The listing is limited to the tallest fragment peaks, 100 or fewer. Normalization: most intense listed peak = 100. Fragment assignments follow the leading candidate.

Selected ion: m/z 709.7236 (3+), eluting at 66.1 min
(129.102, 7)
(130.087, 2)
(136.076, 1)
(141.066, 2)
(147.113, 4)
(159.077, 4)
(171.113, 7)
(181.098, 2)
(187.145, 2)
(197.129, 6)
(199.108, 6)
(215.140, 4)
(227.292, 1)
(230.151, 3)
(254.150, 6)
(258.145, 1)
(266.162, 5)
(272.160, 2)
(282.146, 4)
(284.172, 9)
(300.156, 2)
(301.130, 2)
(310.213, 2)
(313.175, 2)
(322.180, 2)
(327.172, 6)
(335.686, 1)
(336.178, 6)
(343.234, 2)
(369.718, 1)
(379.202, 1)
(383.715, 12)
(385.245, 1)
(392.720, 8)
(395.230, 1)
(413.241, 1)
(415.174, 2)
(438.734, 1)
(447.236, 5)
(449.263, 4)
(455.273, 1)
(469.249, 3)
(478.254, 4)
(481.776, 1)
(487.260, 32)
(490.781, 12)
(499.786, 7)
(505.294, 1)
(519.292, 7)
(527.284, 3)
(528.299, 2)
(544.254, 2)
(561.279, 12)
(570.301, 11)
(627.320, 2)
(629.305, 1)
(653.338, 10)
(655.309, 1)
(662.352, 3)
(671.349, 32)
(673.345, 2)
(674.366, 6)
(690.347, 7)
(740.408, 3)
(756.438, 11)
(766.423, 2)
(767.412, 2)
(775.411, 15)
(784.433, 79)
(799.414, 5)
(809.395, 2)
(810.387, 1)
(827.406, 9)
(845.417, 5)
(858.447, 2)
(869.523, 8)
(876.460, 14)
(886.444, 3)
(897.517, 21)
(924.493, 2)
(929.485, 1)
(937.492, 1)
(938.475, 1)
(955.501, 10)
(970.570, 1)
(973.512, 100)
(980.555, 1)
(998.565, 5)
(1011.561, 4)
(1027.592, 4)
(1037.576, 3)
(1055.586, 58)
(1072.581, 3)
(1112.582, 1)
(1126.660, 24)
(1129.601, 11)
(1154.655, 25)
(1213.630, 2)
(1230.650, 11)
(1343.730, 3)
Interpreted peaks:
147.113	y1 +K
284.172	y2 +H
447.236	y3 +Y
561.279	y4 +N
674.366	y5 +I
775.411	y6 +T
876.460	y7 +T
438.734	y7++
973.512	y8 +P
487.260	y8++
1072.581	y9 +V
1129.601	y10 +G
1230.650	y11 +T
1343.730	y12 +I
455.273	b4
570.301	b5 +D
671.349	b6 +T
336.178	b6++
784.433	b7 +I
392.720	b7++
897.517	b8 +I
449.263	b8++
998.565	b9 +T
499.786	b9++
1055.586	b10 +G
528.299	b10++
1154.655	b11 +V
129.102	y1-H2O
130.087	y1-NH3
266.162	y2-H2O
544.254	y4-NH3
379.202	y6-H2O++
858.447	y7-H2O
955.501	y8-H2O
478.254	y8-H2O++
1112.582	y10-NH3
1213.630	y11-NH3
653.338	b6-H2O
327.172	b6-H2O++
766.423	b7-H2O
767.412	b7-NH3
383.715	b7-H2O++
980.555	b9-H2O
490.781	b9-H2O++
1037.576	b10-H2O
519.292	b10-H2O++
756.438	a7
869.523	a8
970.570	a9
1027.592	a10
1126.660	a11
141.066	int(TG-H2O)
159.077	int(TG)
171.113	int(PT-CO)
181.098	int(PT-H2O)
187.145	int(TI-CO)
197.129	int(VP)
199.108	int(PT)
215.140	int(TI)
254.150	int(GVP)
258.145	int(TGV)
272.160	int(ITG)
282.146	int(PTT-H2O)
300.156	int(PTT)
301.130	int(YH)
385.245	int(IITG)
413.241	int(PTTI)
415.174	int(NYH)
527.284	int(PTTIN)
690.347	int(PTTINY)
136.076	Y immonium
Interpretation: RALNDTIITGVPTTINYHK [near certain, 99%]
Monoisotopic mass: 2126.1484 Da
Cleavages seen: 15 of 18
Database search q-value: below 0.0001
Observed mass: 2126.149 Da

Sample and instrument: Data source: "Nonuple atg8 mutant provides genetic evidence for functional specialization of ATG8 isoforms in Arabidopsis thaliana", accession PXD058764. Sample origin: Arabidopsis thaliana. Experimental condition: strain: Col-0; material: seedlings, 7-day-old; extract: streptavidin pull-down of biotinylated proteins, on-bead trypsin digest. The protease here was trypsin. The mass spectrometer used was Orbitrap Exploris 480, with HCD as the fragmentation method.